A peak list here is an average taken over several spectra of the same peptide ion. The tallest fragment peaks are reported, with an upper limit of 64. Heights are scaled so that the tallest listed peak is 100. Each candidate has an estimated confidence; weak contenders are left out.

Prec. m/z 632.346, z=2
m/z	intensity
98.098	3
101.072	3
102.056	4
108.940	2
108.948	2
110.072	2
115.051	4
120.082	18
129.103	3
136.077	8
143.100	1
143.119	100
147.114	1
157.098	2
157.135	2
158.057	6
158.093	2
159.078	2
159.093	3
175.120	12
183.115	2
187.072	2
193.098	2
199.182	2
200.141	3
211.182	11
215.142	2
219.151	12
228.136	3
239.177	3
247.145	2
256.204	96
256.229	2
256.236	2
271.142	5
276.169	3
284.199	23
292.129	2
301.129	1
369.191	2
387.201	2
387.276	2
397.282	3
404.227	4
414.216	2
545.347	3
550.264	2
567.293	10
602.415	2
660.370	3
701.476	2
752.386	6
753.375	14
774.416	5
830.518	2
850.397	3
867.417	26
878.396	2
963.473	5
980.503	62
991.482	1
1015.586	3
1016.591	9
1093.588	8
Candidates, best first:
1. (+57.02)-LILNWYQTR [99%]
Formula: C59H90N16O15
Matched intensity: 74%
Annotation: 101.072 -> imm(Q); 136.077 -> imm(Y); 143.119 -> a1; 158.093 -> y1-NH3; 159.093 -> imm(W); 175.120 -> y1; 200.141 -> LN-CO internal; 228.136 -> LN internal; 256.204 -> a2; 276.169 -> y2; 284.199 -> b2; 292.129 -> YQ internal; 301.129 -> NW internal; 387.201 -> y3-NH3; 397.282 -> b3; 404.227 -> y3; 414.216 -> LNW internal; 550.264 -> y4-NH3; 567.293 -> y4; 753.375 -> y5; 850.397 -> y6-NH3; 867.417 -> y6; 963.473 -> y7-NH3; 980.503 -> y7; 1093.588 -> y8

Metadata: The sample comes from Escherichia coli. Fragmented using HCD.